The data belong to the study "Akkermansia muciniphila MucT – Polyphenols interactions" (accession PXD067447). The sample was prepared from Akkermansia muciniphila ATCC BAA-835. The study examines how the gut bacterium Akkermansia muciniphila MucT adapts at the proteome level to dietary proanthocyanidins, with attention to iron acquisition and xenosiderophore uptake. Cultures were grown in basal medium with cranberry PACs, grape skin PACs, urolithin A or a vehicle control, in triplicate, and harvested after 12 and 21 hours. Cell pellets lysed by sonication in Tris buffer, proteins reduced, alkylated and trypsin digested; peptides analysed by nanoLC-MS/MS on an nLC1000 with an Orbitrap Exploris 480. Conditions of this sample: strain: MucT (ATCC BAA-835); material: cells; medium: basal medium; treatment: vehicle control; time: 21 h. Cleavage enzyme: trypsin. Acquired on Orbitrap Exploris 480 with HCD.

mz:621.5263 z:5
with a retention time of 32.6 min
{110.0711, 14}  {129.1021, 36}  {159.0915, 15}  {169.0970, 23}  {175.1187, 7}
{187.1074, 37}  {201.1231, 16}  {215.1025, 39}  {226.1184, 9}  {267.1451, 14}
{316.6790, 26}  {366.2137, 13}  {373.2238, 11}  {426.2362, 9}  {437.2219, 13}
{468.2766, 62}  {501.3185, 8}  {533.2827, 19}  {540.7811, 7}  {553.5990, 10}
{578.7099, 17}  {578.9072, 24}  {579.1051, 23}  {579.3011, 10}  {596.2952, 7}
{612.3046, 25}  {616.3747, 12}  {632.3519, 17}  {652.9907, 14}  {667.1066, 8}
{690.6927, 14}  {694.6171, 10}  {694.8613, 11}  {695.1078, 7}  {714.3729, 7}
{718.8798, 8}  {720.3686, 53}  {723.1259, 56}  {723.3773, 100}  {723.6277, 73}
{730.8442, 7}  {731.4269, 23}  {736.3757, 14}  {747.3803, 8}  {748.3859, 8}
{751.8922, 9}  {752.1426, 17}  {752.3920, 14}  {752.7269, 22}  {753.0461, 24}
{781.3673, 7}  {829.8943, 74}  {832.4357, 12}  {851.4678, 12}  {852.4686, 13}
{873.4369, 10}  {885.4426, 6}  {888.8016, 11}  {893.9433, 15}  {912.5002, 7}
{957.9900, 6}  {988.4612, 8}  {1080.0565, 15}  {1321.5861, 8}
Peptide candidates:
#1 VDPQGLHVVPFKKPTTEELDHDFLWR, probability 0.99
Elemental formula: C144H215N37O40; Error: +0.8 ppm; Backbone bonds with an ion: 13 of 25; Protein match: Nudix hydrolase domain-containing protein (Amuc_0467, B2UNT5); Organism: Akkermansia muciniphila; Order not shown by the fragments: V1-D2, P3-Q4, G5-H7, P10-F11, T16-L19, D22-W25
Assigned peaks: 829.89 = y13^2, 720.37 = y17^3, 215.10 = b2, 187.11 = a2, 578.91 = y24^5 isotope, 579.11 = y24^5 2nd isotope, 533.28 = internal-PQGLH, 578.71 = y24^5, 632.35 = internal-PQGLHV, 893.94 = y14^2, 1080.06 = y17^2, 159.09 = imm W, 736.38 = y5, 110.07 = imm H, 437.22 = y6^2, 888.80 = y22^3, 373.22 = internal-PFK, 579.30 = y24^5 3rd isotope, 553.60 = y13^3, 873.44 = y6, 501.32 = internal-PFKK, 988.46 = y7, 747.38 = b7, 781.37 = y12^2, 596.30 = y14^3, 730.84 = y11^2, 175.12 = y1, 957.99 = y15^2